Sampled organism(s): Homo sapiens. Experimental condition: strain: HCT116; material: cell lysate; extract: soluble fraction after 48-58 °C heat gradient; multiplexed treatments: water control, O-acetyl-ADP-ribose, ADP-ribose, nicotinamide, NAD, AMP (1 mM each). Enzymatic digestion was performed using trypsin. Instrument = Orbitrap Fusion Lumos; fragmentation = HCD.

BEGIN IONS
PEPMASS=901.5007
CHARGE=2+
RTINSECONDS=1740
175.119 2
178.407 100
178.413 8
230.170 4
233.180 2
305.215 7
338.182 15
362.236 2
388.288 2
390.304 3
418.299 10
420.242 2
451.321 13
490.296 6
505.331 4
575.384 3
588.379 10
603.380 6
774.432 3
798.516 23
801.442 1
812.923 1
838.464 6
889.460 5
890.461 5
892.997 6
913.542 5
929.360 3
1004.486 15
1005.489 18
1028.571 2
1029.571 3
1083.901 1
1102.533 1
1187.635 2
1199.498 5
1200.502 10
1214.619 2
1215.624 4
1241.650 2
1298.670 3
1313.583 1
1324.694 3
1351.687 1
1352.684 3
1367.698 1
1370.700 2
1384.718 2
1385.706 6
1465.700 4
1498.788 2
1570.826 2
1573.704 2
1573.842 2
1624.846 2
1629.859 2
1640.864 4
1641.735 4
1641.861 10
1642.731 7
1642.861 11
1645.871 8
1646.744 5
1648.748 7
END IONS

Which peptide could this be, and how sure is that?
1. [+304.2071]-LSGPDDDPLHK[+304.2071] | very high

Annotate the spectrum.
* 798.516 = y4
* 1005.489 = b7 iso1
* 1004.486 = b7
* 451.321 = y1
* 418.299 = b1
* 588.379 = y2
* 305.215 = whole tag
* 890.461 = b6 iso1
* 889.460 = b6
* 913.542 = y5
* 505.331 = b2
* 774.432 = b5
* 390.304 = a1
* 1028.571 = y6
* 1214.619 = b9
* 1351.687 = b10